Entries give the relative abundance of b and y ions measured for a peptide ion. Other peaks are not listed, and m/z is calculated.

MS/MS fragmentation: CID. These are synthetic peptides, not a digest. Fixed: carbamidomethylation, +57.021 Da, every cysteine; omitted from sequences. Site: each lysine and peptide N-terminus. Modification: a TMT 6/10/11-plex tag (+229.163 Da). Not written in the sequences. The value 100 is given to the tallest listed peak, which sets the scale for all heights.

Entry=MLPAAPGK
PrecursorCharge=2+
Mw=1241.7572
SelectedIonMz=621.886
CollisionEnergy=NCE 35
Mass	Abund	assignment
361.211	41.0	b1
376.276	5.0	y1
433.297	2.0	y2
441.784	2.0	y7^2+
474.295	71.0	b2
530.350	54.0	y3
571.348	2.0	b3
601.387	10.0	y4
642.385	9.0	b4
672.424	4.0	y5
713.422	26.0	b5
769.477	100.0	y6
867.496	1.0	b7
882.561	17.0	y7

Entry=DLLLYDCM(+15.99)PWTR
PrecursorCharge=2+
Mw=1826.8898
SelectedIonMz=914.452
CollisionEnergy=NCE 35
Mass	Abund	assignment
345.197	25.0	b1
458.281	21.0	b2
559.299	18.0	y4
571.365	37.0	b3
572.731	7.0	y8^2+
629.273	2.0	y9^2+
684.449	44.0	b4
685.815	6.0	y10^2+
706.334	4.0	y5
742.357	8.0	y11^2+
847.513	15.0	b5
866.365	66.0	y6
962.540	100.0	b6
981.392	11.0	y7
1122.570	11.0	b7
1144.455	25.0	y8
1257.539	25.0	y9
1269.606	18.0	b8
1366.658	1.0	b9
1370.623	12.0	y10
1483.707	11.0	y11
1552.738	2.0	b10
1653.785	5.0	b11

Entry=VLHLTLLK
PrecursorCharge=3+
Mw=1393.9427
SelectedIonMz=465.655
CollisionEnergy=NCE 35
Mass	Abund	assignment
290.194	51.0	b3^2+
301.726	2.0	y3^2+
329.239	2.0	b1
346.736	45.0	b4^2+
352.249	5.0	y4^2+
376.276	70.0	y1
397.260	100.0	b5^2+
408.791	9.0	y5^2+
442.323	9.0	b2
453.802	41.0	b6^2+
489.360	84.0	y2
510.344	36.0	b7^2+
579.382	38.0	b3
602.444	45.0	y3
692.466	8.0	b4
703.492	42.0	y4
816.576	3.0	y5

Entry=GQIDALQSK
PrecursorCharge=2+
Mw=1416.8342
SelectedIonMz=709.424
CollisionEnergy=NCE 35
Mass	Abund	assignment
287.192	6.0	b1
376.276	14.0	y1
388.247	1.0	y5^2+
415.250	18.0	b2
463.308	24.0	y2
528.334	12.0	b3
566.332	1.0	y8^2+
591.366	20.0	y3
643.361	100.0	b4
704.450	1.0	y4
714.398	11.0	b5
775.488	80.0	y5
827.482	19.0	b6
890.514	23.0	y6
955.541	16.0	b7
1003.599	11.0	y7
1042.573	7.0	b8
1131.657	4.0	y8

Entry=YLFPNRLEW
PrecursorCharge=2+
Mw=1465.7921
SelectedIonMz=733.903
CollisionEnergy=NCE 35
Mass	Abund	assignment
334.140	3.8	y2
393.234	50.9	b1
481.248	1.9	y7^2+
506.318	60.4	b2
510.795	50.9	b6^2+
537.790	1.9	y8^2+
567.337	18.9	b7^2+
603.325	5.7	y4
631.858	94.3	b8^2+
653.386	100.0	b3
717.368	3.8	y5
814.421	67.9	y6
864.482	9.4	b5
961.489	54.7	y7
1074.573	52.8	y8
1262.709	3.8	b8

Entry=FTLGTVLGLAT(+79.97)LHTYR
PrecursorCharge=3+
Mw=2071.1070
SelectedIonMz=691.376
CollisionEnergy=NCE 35
Mass	Abund	assignment
288.648	4.0	y4^2+
338.182	11.0	y2
345.190	5.0	y5^2+
377.239	9.0	b1
435.697	3.0	y6^2+
439.230	42.0	y3
471.216	5.0	y7^2+
478.286	28.0	b2
527.758	8.0	y8^2+
556.268	32.0	y9^2+
576.289	100.0	y4
591.370	12.0	b3
612.810	19.0	y10^2+
648.392	26.0	b4
662.345	13.0	y11^2+
712.869	3.0	y12^2+
741.379	3.0	y13^2+
749.440	36.0	b5
797.921	4.0	y14^2+
817.449	41.0	b13^2+
848.508	69.0	b6
867.973	10.0	b14^2+
870.387	15.0	y6
941.424	26.0	y7
949.505	13.0	b15^2+
961.592	37.0	b7
1018.613	57.0	b8
1054.508	7.0	y8
1111.530	25.0	y9
1131.698	8.0	b9
1202.735	5.0	b10
1224.614	5.0	y10

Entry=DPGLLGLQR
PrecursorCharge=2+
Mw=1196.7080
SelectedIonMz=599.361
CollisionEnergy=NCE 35
Mass	Abund	assignment
175.119	1.0	y1
345.197	60.0	b1
416.262	2.0	y3
473.283	5.0	y4
499.271	2.0	b3
586.367	3.0	y5
612.355	7.0	b4
699.451	1.0	y6
725.440	9.0	b5
756.473	1.0	y7
782.461	10.0	b6
853.525	100.0	y8
895.545	8.0	b7
1023.604	8.0	b8

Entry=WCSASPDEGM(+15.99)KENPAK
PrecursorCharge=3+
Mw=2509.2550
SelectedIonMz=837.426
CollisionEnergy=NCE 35
Mass	Abund	assignment
376.276	20.0	y1
544.366	60.0	y3
658.409	40.0	y4
734.349	20.0	b4
739.408	60.0	y9^2+
787.451	40.0	y5
821.381	40.0	b5
926.934	20.0	b12^2+
983.956	40.0	b13^2+
1033.461	100.0	b7
1048.014	20.0	y15^2+
1144.709	60.0	y6
1162.504	20.0	b8

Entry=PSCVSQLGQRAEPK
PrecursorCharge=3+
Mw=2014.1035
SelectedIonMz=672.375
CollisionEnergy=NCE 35
Mass	Abund	assignment
376.276	15.4	y1
414.255	7.7	b2
415.258	3.8	y5^2+
473.328	96.1	y2
507.798	3.8	y7^2+
574.286	15.4	b3
602.371	7.7	y3
628.370	30.8	y9^2+
707.377	7.7	b11^2+
721.420	15.4	y11^2+
760.386	15.4	b5
771.898	100.0	b12^2+
801.435	15.4	y12^2+
820.425	7.7	b13^2+
829.509	19.2	y5
844.951	19.2	y13^2+
888.445	15.4	b6
1001.529	15.4	b7
1058.550	3.8	b8
1186.609	7.7	b9

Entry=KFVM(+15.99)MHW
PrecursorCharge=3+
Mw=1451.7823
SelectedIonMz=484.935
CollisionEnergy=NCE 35
Mass	Abund	assignment
205.097	13.0	y1
294.218	3.0	b1^2+
342.156	7.0	y2
367.752	3.0	b2^2+
417.286	71.0	b3^2+
433.688	1.0	y6^2+
473.197	6.0	y3
490.804	19.0	b4^2+
556.324	49.0	b5^2+
624.854	100.0	b6^2+

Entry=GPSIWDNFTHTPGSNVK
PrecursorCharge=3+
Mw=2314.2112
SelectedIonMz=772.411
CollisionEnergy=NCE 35
Mass	Abund	assignment
376.276	6.0	y1
415.750	2.0	y6^2+
466.274	3.0	y7^2+
471.276	1.0	b3
475.344	3.0	y2
534.804	3.0	y8^2+
584.361	6.0	b4
585.327	3.0	y9^2+
589.387	3.0	y3
676.419	5.0	y4
692.846	22.0	b10^2+
715.883	11.0	y11^2+
733.441	9.0	y5
743.370	83.0	b11^2+
791.896	1.0	b12^2+
820.407	2.0	b13^2+
830.493	100.0	y6
885.467	21.0	b6
920.944	2.0	b15^2+
931.541	14.0	y7
970.479	3.0	b16^2+
999.510	5.0	b7
1015.021	1.0	y16^2+
1068.600	4.0	y8
1146.578	7.0	b8
1169.648	2.0	y9
1247.626	12.0	b9
1384.685	1.0	b10
1485.732	1.0	b11

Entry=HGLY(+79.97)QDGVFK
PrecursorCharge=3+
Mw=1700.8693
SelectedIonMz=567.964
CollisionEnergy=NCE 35
Mass	Abund	assignment
262.176	1.0	y2^2+
367.229	2.0	b1
376.276	19.0	y1
390.686	3.0	b4^2+
424.251	1.0	b2
454.715	8.0	b5^2+
512.229	23.0	b6^2+
523.344	69.0	y2
537.335	4.0	b3
540.739	100.0	b7^2+
590.273	47.0	b8^2+
622.413	5.0	y3
663.808	8.0	b9^2+
679.434	8.0	y4
780.364	5.0	b4
794.461	3.0	y5
908.423	2.0	b5
1080.471	1.0	b7

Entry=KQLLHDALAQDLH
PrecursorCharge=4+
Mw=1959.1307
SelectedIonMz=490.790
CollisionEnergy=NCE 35
Mass	Abund	assignment
156.077	5.0	y1
269.161	10.0	y2
348.687	1.0	y6^2+
360.243	6.0	b5^3+
384.188	1.0	y3
398.585	50.0	b6^3+
414.789	3.0	b3^2+
422.264	62.0	b7^3+
459.959	23.0	b8^3+
471.331	14.0	b4^2+
483.638	4.0	b9^3+
512.246	2.0	y4
526.324	5.0	b10^3+
539.860	8.0	b5^2+
564.666	100.0	b11^3+
583.283	14.0	y5
597.374	3.0	b6^2+
602.361	5.0	b12^3+
632.893	14.0	b7^2+
689.435	9.0	b8^2+
696.367	8.0	y6
724.953	6.0	b9^2+
767.405	4.0	y7
846.496	4.0	b11^2+
882.432	2.0	y8

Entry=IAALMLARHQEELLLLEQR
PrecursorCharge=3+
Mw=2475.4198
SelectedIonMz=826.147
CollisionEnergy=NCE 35
Mass	Abund	assignment
303.178	26.0	y2
329.698	2.0	y5^2+
343.254	14.0	b1
386.240	1.0	y6^2+
414.291	10.0	b2
432.220	6.0	y3
485.328	15.0	b3
535.341	18.0	b8^2+
545.304	10.0	y4
571.824	5.0	y9^2+
598.413	23.0	b4
603.871	9.0	b9^2+
635.854	2.0	y10^2+
658.388	10.0	y5
667.900	16.0	b10^2+
704.383	8.0	y11^2+
729.453	21.0	b5
732.421	42.0	b11^2+
771.472	23.0	y6
782.434	16.0	y12^2+
796.943	68.0	b12^2+
817.952	8.0	y13^2+
842.537	13.0	b6
853.485	54.0	b13^2+
874.494	12.0	y14^2+
884.556	22.0	y7
910.027	55.0	b14^2+
913.574	15.0	b7
940.015	12.0	y15^2+
966.569	72.0	b15^2+
1013.599	19.0	y8
1023.111	27.0	b16^2+
1032.075	33.0	y17^2+
1067.594	100.0	y18^2+
1069.675	5.0	b8
1087.632	41.0	b17^2+
1142.642	11.0	y9
1151.661	27.0	b18^2+
1206.734	4.0	b9
1270.700	5.0	y10
1407.759	17.0	y11